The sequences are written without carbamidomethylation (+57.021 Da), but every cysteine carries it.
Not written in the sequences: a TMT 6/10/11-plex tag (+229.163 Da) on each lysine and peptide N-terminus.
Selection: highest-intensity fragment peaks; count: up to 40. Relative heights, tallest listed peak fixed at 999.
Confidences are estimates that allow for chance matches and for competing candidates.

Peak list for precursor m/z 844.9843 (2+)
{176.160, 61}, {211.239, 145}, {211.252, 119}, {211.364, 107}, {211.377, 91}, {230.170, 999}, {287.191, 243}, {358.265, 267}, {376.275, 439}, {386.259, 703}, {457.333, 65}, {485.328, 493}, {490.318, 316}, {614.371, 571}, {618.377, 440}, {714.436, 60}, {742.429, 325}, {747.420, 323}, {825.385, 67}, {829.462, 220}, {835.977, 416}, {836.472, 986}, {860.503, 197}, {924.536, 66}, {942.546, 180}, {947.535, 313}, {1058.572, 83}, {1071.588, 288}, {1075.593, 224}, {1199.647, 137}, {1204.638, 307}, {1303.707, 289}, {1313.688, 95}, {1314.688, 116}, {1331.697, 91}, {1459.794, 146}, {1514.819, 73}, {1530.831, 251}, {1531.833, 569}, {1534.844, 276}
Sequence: GVVEQSIEQNK
Match confidence: very high, 99%
Mods: only the fixed ones
Theoretical neutral mass: 1687.9510 Da
Intensity explained: 82%
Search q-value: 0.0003
Protein's organism: Oceanidesulfovibrio marinus
Order not fixed by the main ion series: none
Explained peaks:
- 376.275: y1
- 490.318: y2
- 618.377: y3
- 747.420: y4
- 860.503: y5
- 947.535: y6
- 1075.593: y7
- 1204.638: y8
- 1303.707: y9
- 287.191: b1
- 386.259: b2
- 485.328: b3
- 614.371: b4
- 742.429: b5
- 829.462: b6
- 942.546: b7
- 1071.588: b8
- 1199.647: b9
- 1313.688: b10
- 1058.572: y7-NH3
- 924.536: b7-H2O
- 358.265: a2
- 457.333: a3
- 714.436: a5
- 835.977: precursor-H2O^2
- 836.472: precursor-NH3^2
- 230.170: whole tag
- 1314.688: b10 isotope

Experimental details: The sample comes from Oceanidesulfovibrio marinus. Experimental condition: run type: fraction series; strain: CS1; material: cells. Cleaved with trypsin. The spectra come from Q Exactive Plus, and fragmentation was by HCD.